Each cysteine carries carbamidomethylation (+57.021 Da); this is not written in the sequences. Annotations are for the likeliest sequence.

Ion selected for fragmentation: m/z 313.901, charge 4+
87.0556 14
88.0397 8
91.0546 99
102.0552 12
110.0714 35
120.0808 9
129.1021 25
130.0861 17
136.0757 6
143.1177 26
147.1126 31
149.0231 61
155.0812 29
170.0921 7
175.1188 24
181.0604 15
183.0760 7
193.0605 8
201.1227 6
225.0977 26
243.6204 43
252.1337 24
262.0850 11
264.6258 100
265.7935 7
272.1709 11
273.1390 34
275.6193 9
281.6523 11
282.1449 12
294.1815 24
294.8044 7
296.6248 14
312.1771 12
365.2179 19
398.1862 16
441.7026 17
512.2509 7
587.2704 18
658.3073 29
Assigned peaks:
110.0714,immonium H
658.3073,y6
175.1188,y1
587.2704,y5
441.7026,y8 2+
398.1862,y7 2+
312.1771,y2
102.0552,a1
294.8044,y8 3+
265.7935,y7 3+
183.0760,b2-H2O
Shortlist:
* EAAVSHAGSMHR (0.99)
Chemical formula: C50H81N19O17S
Share of listed intensity explained: 21%
Bonds covered: 6 of 11
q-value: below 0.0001
Taxon: Mus musculus
Observed mass: 1251.575 Da
Residues whose order the peaks leave open: E1-V4, G8-M10

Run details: The sample under study is from Mus musculus. The sample: genotype: wild type. Protease: trypsin. MS instrument: Q Exactive Plus | fragmentation: HCD.